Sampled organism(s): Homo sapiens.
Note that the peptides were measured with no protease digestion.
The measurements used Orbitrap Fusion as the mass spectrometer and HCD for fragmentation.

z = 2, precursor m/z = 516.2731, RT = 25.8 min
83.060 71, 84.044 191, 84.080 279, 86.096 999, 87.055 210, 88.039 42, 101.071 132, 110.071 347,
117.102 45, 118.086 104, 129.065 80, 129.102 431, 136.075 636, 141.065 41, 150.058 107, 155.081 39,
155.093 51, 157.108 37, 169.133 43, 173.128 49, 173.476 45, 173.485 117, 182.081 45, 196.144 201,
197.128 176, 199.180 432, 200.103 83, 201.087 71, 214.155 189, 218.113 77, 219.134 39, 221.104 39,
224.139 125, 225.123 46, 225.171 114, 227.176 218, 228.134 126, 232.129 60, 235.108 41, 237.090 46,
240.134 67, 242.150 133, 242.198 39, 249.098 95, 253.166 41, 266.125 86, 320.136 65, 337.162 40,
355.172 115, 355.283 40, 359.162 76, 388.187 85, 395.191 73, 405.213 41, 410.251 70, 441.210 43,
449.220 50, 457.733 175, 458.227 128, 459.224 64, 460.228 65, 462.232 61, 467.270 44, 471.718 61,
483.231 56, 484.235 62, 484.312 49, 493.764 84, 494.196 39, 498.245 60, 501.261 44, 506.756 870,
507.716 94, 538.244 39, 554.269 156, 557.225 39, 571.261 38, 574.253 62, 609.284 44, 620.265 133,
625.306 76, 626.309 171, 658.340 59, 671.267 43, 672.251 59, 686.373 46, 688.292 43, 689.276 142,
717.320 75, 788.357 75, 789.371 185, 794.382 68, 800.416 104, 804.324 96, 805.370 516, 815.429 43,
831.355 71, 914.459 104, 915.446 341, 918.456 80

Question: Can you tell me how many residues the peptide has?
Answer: Residue count: 9.

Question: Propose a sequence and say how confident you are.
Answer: IIKESDNNV
How sure: 99%

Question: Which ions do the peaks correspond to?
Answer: 118.09: y1+ +V, 232.13: y2+ +N, 805.37: y7+, 918.46: y8+ +I, 227.18: b2+ +II, 484.31: b4+ +KE, 686.37: b6+ +SD, 800.42: b7+ +N, 914.46: b8+ +N, 457.73: b8++, 449.22: b8-NH3++, 199.18: a2+, 84.04: E-H2O immonium, 84.08: K-NH3 immonium, 86.10: L/I immonium, 87.06: N immonium, 88.04: D immonium
Looks chimeric with: QLYAAQHQA (2+, m/z 515.26): 218.11: y2+, 242.15: b2+, 355.17: y3+, 405.21: b3+, 483.23: y4+, 554.27: y5+, 625.31: y6+